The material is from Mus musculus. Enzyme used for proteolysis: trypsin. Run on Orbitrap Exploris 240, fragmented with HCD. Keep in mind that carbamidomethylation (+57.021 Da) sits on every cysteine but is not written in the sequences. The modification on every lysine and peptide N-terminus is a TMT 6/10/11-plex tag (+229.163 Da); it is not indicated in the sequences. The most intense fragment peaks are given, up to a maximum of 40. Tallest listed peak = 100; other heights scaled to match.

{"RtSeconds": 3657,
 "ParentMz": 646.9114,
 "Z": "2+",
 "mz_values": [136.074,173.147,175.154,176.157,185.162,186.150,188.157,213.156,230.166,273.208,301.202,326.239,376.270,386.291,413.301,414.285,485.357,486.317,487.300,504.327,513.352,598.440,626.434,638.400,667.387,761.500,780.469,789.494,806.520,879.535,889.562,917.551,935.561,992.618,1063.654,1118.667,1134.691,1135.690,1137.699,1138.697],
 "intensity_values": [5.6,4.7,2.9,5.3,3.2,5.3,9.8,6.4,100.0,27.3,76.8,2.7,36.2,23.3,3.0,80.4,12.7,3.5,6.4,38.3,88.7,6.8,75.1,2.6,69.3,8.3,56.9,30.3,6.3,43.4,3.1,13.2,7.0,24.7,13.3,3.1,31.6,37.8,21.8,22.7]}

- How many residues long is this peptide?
  7 amino acid residues.

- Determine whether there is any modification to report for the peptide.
  No, none.

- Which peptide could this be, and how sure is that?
    AIVLYQK - 0.99

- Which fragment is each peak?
  imm Y 136.07
internal IV-CO 185.16
internal IV 213.16
cleaved tag 230.17
a1 273.21
b1 301.20
internal IVL 326.24
y1 376.27
a2 386.29
b2 414.29
a3 485.36
y2-H2O 486.32
y2-NH3 487.30
y2 504.33
b3 513.35
a4 598.44
b4 626.43
prec-NH3 2+ 638.40
y3 667.39
a5 761.50
y4 780.47
b5 789.49
y5 879.54
a6 889.56
b6 917.55
y6 992.62